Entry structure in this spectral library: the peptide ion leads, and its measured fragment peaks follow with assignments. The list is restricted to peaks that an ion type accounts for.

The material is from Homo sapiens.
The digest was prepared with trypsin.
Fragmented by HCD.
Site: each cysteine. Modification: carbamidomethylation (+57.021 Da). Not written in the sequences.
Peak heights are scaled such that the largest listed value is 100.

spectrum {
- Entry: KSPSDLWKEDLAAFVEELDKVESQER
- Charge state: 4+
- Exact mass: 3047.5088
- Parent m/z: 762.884
# M/Z;INTENSITY;Ion
120.08;26;immonium F
159.09;58;immonium W
175.12;40;y1+
185.09;10;internal SP
185.13;10;internal LA
191.12;14;internal AF-CO
198.12;25;b2-H2O+
199.11;16;b2-NH3+
201.12;16;internal DL-CO
216.13;24;b2+
219.11;15;internal AF
219.15;13;internal FV-CO
229.12;22;internal DL
244.13;17;internal DK
245.08;13;internal ED
247.14;13;internal FV
259.09;17;internal EE
282.11;11;internal PSD-H2O
290.15;20;internal AAF
300.12;45;internal PSD
300.15;10;internal DLA
315.18;9;internal WK
358.16;30;internal EDL
387.15;16;internal SPSD
413.20;46;internal PSDL
438.23;27;y7++
486.26;14;internal KEDL
515.25;16;b5+
519.25;44;y4+
552.29;18;y9++
599.28;28;internal PSDLW
607.81;14;y10-H2O++
610.32;13;b6-H2O+
616.80;22;y10++
628.33;22;b6+
648.29;73;y5+
681.33;34;y11++
721.37;15;b13++
727.38;11;internal PSDLWK
730.86;40;y12++
747.36;99;y6+
785.90;9;b14-H2O++
794.90;20;b14++
796.40;10;b7-H2O+
804.40;39;y13++
814.41;32;b7+
839.91;43;y14++
875.44;100;y7+
945.13;29;y24+++
972.46;15;y8-H2O+
974.14;33;y25+++
989.50;22;y17++
990.48;83;y8+
1054.01;31;y18++
1103.56;52;y9+
1118.05;28;y19++
1214.61;9;y10-H2O+
1232.61;37;y10+
1343.65;9;y11-H2O+
1361.65;74;y11+
1460.71;49;y12+
1607.81;19;y13+
}
Estimated probability: 0.99

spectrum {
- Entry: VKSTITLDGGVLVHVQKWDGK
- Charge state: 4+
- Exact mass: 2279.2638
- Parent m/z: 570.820
# M/Z;INTENSITY;Ion
101.07;5;immonium Q
110.07;31;immonium H
129.10;100;y1-H2O+
130.09;10;y1-NH3+
147.11;16;y1+
159.09;15;immonium W
186.12;11;y2-H2O+
187.11;4;y2-NH3+
204.13;43;y2+
214.12;14;internal GGV
228.17;10;b2+
230.08;15;internal DGG
270.18;6;internal GVL
301.15;4;y3-H2O+
319.16;15;y3+
327.20;3;internal GGVL
329.15;13;internal DGGV
336.20;5;internal VHV
350.22;5;internal LVH
365.19;12;internal HVQ
490.25;3;y8-H2O++
499.27;14;y8++
505.24;4;y4+
548.80;4;y9++
605.34;6;y10++
630.38;4;b6+
633.33;4;y5+
711.89;4;y13++
743.38;4;y6-H2O+
761.40;5;y6+
769.40;6;y14++
860.46;10;y7+
997.51;16;y8+
1096.58;5;y9+
}
Estimated probability: 0.90

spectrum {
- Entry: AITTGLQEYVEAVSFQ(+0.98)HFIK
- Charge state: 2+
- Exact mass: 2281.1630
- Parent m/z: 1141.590
# M/Z;INTENSITY;Ion
120.08;91;immonium F
129.10;64;y1-H2O+
130.09;23;y1-NH3+
136.08;64;immonium Y
147.11;67;y1+
157.13;50;a2+
171.11;20;internal GL
185.13;48;b2+
197.13;21;internal IT-H2O
201.12;25;internal VE-CO
215.14;16;internal IT
229.11;13;internal VE
242.11;14;internal TTG-H2O
242.15;13;internal LQ
260.12;12;internal TTG
260.20;15;y2+
268.16;20;b3-H2O+
272.16;15;internal TGL
400.22;20;internal TGLQ
407.27;19;y3+
421.17;18;internal QEY
426.23;52;b5-H2O+
444.24;53;b5+
544.32;55;y4+
557.32;18;b6+
820.43;29;y6+
907.46;100;y7+
959.49;18;b9-H2O+
1006.53;22;y8+
1077.56;76;y9+
1206.60;88;y10+
1305.68;81;y11+
1468.75;54;y12+
1597.78;63;y13+
1708.82;30;y14-NH3+
1725.84;60;y14+
}
Estimated probability: 0.90